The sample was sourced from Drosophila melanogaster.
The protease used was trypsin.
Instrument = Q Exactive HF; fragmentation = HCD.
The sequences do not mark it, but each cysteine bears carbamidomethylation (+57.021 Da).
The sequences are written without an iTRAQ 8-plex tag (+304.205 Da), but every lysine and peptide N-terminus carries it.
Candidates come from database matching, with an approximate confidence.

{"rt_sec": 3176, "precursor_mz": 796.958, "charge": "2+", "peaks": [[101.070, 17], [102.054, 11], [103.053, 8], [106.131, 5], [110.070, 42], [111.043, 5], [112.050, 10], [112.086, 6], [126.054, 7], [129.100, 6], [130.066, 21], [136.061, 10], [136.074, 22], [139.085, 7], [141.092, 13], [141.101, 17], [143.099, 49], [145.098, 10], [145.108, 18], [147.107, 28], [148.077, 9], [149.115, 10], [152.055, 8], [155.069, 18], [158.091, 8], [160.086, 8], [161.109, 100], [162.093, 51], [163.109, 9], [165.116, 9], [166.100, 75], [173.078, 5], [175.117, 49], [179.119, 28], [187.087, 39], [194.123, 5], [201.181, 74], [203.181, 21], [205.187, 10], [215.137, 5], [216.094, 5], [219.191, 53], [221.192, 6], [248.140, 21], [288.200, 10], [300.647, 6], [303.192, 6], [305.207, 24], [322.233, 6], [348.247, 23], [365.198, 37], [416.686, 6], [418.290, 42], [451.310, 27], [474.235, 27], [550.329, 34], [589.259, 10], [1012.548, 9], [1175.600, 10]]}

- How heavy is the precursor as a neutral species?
  In daltons, 1591.901, from (m/z − 1.00728) × 2.

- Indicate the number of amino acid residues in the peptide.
  10 amino acid residues.

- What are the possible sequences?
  {"IYPLHDVYIR": 0.98}

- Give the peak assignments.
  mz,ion
110.070,imm(H)
112.086,imm(R-17)
136.074,imm(Y)
158.091,y1-17
175.117,y1
288.200,y2
305.207,tag ion
418.290,b1
550.329,y4
1012.548,y8
1175.600,y9

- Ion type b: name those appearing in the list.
  b1.

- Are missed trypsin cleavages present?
  No missed sites.